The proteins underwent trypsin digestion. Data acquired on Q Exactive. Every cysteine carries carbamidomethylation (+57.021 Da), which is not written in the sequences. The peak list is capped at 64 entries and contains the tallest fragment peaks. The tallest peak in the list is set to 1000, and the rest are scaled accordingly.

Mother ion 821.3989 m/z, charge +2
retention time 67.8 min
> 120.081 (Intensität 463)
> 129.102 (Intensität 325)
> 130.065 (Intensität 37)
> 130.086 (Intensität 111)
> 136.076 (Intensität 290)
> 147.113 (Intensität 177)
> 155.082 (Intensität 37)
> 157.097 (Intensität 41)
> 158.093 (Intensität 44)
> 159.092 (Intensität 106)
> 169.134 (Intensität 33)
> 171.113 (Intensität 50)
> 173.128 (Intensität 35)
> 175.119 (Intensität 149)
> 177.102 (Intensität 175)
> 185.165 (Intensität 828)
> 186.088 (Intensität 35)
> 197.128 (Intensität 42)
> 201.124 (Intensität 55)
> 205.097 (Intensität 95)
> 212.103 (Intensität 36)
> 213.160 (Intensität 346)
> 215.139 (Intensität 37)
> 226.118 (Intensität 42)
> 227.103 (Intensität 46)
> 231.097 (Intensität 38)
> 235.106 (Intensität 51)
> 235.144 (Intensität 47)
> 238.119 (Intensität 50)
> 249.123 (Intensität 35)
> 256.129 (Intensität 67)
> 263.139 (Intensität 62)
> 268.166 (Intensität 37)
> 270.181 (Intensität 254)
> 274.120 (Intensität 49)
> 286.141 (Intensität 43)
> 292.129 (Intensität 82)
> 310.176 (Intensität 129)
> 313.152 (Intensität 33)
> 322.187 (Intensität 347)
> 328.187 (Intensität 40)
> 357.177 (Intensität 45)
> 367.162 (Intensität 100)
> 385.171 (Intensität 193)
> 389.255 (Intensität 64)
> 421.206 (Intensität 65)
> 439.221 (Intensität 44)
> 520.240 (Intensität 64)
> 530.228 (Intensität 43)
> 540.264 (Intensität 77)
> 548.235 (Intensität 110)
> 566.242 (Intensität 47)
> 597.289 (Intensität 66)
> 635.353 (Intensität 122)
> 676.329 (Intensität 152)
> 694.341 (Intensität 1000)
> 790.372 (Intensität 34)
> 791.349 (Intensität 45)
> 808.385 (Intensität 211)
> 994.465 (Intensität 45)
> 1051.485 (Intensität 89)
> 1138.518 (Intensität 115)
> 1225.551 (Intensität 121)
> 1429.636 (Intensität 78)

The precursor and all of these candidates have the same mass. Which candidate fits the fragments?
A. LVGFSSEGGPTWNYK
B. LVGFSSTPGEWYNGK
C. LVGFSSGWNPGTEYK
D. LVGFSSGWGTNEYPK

C, i.e. LVGFSSGWNPGTEYK. Counting the matched b and y ions gives 9 for A, 7 for B, 14 for C and 9 for D.

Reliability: 99%
Annotation:
- 120.081: imm. F
- 129.102: y1-H2O
- 130.086: y1-NH3
- 136.076: imm. Y
- 147.113: y1
- 155.082: internal PG
- 157.097: internal VG
- 159.092: imm. W
- 177.102: internal GF-CO
- 185.165: a2
- 205.097: internal GF
- 212.103: internal NP
- 213.160: b2
- 231.097: internal TE
- 235.106: internal FS
- 238.119: internal PGT-H2O
- 256.129: internal PGT
- 270.181: b3
- 274.120: internal GFS-H2O
- 292.129: internal GFS
- 310.176: y2
- 385.171: internal PGTE
- 421.206: y3-H2O
- 439.221: y3
- 540.264: y4
- 548.235: internal PGTEY
- 597.289: y5
- 676.329: y6-H2O
- 694.341: y6
- 790.372: y7-H2O
- 808.385: y7
- 994.465: y8
- 1051.485: y9
- 1138.518: y10
- 1225.551: y11
- 1429.636: y13